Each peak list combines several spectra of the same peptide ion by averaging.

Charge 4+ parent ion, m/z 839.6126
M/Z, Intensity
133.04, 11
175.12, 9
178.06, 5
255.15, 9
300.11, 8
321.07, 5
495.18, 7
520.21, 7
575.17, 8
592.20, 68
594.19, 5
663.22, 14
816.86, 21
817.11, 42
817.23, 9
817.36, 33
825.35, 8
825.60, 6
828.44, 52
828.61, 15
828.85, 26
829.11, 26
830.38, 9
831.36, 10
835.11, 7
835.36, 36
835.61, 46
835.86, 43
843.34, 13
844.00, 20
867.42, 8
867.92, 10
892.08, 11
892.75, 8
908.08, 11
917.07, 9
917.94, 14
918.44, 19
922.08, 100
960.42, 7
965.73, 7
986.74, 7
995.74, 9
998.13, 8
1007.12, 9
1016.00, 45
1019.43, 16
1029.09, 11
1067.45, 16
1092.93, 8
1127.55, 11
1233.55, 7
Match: C(cam)C(cam)RDPC(cam)C(cam)C(cam)RPVTC(cam)QTTVC(cam)RPVTC(cam)VPR - good
Formula: C129H219N47O42S8 | Calculated mass: 3354.4211 Da | Backbone bonds with an ion: 9 of 25 | Order taken from the database: P5-R9, P10-V11, C13-R19, P20-C23, V24-P25
Explained peaks:
- a1, 133.04
- y1, 175.12
- y2-NH3, 255.15
- b2, 321.07
- b4-NH3, 575.17
- b4, 592.20
- b9++, 663.22
- y7, 828.44
- prec-H2O++++, 835.11
- prec-NH3++++, 835.36
- prec-NH3++++ iso1, 835.61
- prec-NH3++++ iso2, 835.86
- b19+++, 843.34
- y14++, 867.42
- y14++ iso1, 867.92
- y15++, 917.94
- y15++ iso1, 918.44
- y22+++, 922.08
- y23+++, 960.42
- b23+++, 995.74
- y17++, 1016.00
- y9-NH3, 1127.55

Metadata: Organism of origin: Homo sapiens. Fragmentation was done with HCD.